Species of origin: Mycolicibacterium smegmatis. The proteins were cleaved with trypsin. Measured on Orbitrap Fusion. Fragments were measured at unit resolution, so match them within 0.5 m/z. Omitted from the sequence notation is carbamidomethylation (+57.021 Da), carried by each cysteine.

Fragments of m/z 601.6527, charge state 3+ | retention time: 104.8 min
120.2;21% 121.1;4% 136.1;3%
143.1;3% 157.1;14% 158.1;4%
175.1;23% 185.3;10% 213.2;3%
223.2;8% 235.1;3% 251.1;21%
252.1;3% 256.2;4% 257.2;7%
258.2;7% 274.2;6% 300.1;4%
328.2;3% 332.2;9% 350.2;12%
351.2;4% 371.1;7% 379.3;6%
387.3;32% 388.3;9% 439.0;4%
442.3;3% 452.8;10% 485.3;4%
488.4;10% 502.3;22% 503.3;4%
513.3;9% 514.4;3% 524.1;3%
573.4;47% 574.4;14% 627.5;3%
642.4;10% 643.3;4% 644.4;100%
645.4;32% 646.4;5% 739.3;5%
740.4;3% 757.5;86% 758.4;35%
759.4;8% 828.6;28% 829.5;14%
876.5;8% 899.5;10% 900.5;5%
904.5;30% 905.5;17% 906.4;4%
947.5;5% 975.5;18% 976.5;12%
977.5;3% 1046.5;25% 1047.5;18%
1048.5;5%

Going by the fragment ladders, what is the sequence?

The neutral mass calculated from the precursor m/z 601.6527 and charge 3+ is 1801.936 Da.

Take water plus a proton (19.018) as the start and read the y series from the C-terminus:
y1 175.1: +156.1 = R
y2 274.2: +99.1 = V
y3 387.3: +113.1 = L/I
y4 502.3: +115.0 = D
y5 573.4: +71.1 = A
y6 644.4: +71.0 = A
y7 757.5: +113.1 = L/I
y8 828.6: +71.1 = A
y9 899.5: +70.9 = A
Delta mass, final y ion to intact peptide (MH+): 903.4 = a gap, not read here

b ions in order from the N-terminus, measured from a proton (1.007):
b2 251.1: +250.1 = a gap (could be H + L/I, or S + Y, in either order)
b3 350.2: +99.1 = V
b4 513.3: +163.1 = Y
b5 642.4: +129.1 = E
b7 904.5: +262.1 = a gap (could be D + F, or D + M(+15.99), or M + M, or V + Y, in either order)
b8 975.5: +71.0 = A

Sequence with mass gaps: <250.1>VYE<262.1>AALAADLVR. Any L could be I.

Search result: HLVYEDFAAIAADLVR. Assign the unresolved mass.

Gap 250.1 -> HL (250.143)
Gap 262.1 -> DF (262.095)
Its calculated mass is 1801.936 Da, and the precursor gives 1801.936.

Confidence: almost certain, 99%
Annotated peaks: F immonium at 120.2, Y immonium at 136.1, y1-H2O at 157.1, y1 at 175.1, a2 at 223.2, b2 at 251.1, y2-H2O at 256.2, y2 at 274.2, b3-H2O at 332.2, b3 at 350.2, b3 isotope at 351.2, y3 at 387.3, y3 isotope at 388.3, b7++ at 452.8, b8++ at 488.4, y4 at 502.3, y4 isotope at 503.3, b4 at 513.3, b4 isotope at 514.4, y5 at 573.4, y5 isotope at 574.4, b5 at 642.4, b5 isotope at 643.3, y6 at 644.4, y6 isotope at 645.4, b6-H2O at 739.3, y7 at 757.5, y7 isotope at 758.4, y8 at 828.6, y8 isotope at 829.5, a7 at 876.5, y9 at 899.5, y9 isotope at 900.5, b7 at 904.5, b7 isotope at 905.5, b8 at 975.5, b8 isotope at 976.5, b9 or y10 at 1046.5